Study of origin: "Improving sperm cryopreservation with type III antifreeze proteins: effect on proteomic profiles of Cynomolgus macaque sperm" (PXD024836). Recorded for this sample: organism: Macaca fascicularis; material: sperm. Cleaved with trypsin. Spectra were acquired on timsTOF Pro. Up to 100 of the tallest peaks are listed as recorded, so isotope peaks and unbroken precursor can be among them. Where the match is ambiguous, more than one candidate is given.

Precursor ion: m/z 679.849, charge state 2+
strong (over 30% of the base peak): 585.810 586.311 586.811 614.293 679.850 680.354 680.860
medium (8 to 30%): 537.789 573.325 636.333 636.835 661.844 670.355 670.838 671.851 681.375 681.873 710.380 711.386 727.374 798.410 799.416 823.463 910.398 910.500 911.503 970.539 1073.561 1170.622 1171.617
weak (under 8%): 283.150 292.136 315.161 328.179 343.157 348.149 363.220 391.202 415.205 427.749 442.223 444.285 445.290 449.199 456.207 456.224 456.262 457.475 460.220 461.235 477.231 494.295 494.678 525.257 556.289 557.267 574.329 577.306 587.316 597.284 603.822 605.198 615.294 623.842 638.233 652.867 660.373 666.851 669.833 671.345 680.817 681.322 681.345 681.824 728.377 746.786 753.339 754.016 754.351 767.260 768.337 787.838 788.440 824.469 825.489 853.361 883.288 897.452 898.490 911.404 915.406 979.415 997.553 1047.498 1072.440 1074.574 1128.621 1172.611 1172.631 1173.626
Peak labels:
mz,ion
444.285,y4
573.325,y5 +E
710.380,y6 +H
823.463,y7 +L
910.500,y8 +S
1073.561,y9 +Y
1170.622,y10 +P
585.810,y10²⁺
636.333,y11²⁺ +T
449.199,b4
915.406,b8
577.306,y10-NH3²⁺
670.838,parent-H2O²⁺
679.850,parent²⁺
348.149,internal-PYS
461.235,internal-PYSL
574.329,y5 isotope
586.311,y10²⁺ isotope
586.811,y10²⁺ 2nd isotope
587.316,y10²⁺ 3rd isotope
636.835,y11²⁺ isotope
671.345,parent-H2O²⁺ isotope
671.851,parent-H2O²⁺ 2nd isotope
680.354,parent²⁺ isotope
680.860,parent²⁺ 2nd isotope
711.386,y6 isotope
824.469,y7 isotope
911.503,y8 isotope
1171.617,y10 isotope
1172.611,y10 2nd isotope
Potential peptides:
- STPYSLHEVAVR (very strong, 99%)
Mods: none
Elemental formula: C60H95N17O19
Calculated monoisotopic mass: 1357.6990 Da
Intensity explained: 60%